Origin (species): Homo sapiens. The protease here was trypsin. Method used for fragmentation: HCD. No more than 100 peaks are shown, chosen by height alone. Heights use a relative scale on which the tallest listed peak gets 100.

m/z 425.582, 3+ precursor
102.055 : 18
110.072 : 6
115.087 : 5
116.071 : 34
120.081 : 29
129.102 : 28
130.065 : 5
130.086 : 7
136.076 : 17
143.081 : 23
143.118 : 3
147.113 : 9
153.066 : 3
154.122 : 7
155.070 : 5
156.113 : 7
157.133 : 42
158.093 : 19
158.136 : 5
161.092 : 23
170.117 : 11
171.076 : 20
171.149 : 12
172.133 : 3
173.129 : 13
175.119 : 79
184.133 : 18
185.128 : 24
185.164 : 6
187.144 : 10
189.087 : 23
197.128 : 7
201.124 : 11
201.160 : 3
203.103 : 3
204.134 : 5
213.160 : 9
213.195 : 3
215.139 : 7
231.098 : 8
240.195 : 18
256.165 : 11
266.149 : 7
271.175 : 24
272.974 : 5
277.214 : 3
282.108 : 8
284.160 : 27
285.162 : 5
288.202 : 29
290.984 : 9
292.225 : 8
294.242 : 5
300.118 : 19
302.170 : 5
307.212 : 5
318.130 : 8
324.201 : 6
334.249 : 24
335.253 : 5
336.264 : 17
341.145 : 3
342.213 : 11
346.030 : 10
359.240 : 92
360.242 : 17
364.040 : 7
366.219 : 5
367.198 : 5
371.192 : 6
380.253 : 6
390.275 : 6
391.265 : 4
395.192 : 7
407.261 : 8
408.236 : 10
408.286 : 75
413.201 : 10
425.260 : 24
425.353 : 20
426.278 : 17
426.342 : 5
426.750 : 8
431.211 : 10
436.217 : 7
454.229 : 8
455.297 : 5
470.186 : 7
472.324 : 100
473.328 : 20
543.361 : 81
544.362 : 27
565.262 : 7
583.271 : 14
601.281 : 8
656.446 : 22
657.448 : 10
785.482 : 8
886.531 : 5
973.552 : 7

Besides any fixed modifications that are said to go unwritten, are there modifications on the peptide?
The answer is no.

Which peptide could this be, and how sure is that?
STISTELALALR
Confidence: 0.99

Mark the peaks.
y4 at 472.324, y3 at 359.240, y5 at 543.361, y1 at 175.119, int(LA-CO) at 157.133, y2 at 288.202, y5 isotope at 544.362, b3-H2O at 284.160, int(LA) at 185.128, y2-NH3 at 271.175, b2 at 189.087, a2 at 161.092, y6 at 656.446, b2-H2O at 171.076, y4 isotope at 473.328, y1-NH3 at 158.093, int(STE-H2O) at 300.118, Imm-E at 102.055, y3 isotope at 360.242, int(IS-CO) at 173.129, int(IS) at 201.124, int(ALA) at 256.165, y3-NH3 at 342.213, int(TI-CO) at 187.144, int(ISTE) at 431.211, y6 isotope at 657.448, y7 at 785.482, int(STE) at 318.130, b6-H2O at 601.281, int(TE) at 231.098, int(TI-H2O) at 197.128, int(TI) at 215.139, b4-H2O at 371.192, y8 at 886.531, b3-H2O isotope at 285.162, y4-NH3 at 455.297, int(LA-CO) isotope at 158.136, b3 at 302.170, int(TE-CO) at 203.103

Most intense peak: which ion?
Ion: y4. m/z: 472.324. Corresponds to the last 4 residues (LALR), charge 1+.

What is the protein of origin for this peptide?
Cytosolic Fe-S cluster assembly factor NUBP2 (NUBP2, Q9Y5Y2), residues 29 to 40.